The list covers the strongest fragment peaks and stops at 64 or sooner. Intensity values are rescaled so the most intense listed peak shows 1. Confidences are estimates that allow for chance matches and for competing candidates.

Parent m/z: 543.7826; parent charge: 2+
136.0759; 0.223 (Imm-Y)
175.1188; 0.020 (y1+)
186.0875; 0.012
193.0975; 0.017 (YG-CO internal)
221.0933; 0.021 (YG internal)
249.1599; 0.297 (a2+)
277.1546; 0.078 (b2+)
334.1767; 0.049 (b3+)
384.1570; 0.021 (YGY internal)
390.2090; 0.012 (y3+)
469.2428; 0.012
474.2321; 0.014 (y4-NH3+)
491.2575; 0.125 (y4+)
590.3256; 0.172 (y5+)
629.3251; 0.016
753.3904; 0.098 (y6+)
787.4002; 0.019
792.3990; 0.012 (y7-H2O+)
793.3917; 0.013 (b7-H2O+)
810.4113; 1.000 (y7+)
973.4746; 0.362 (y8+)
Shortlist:
1. IYGYVTNTR	very strong
Calculated monoisotopic mass: 1085.5506 Da | Bond coverage: 7 of 8 | Observed mass: 1085.551 Da | Order taken from the database: N7-T8

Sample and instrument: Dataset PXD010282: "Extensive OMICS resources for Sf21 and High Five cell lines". Species listed for the study: Spodoptera frugiperda and Trichoplusia ni. Sample details: strain: High Five; material: cells; extract: tryptic peptides, high pH reversed-phase prefractionated; method: MaxQuant Andromeda peak list, HCD FTMS. Digestion enzyme: trypsin. Processing: isotope clusters collapsed and converted to charge 1; other peaks left as measured.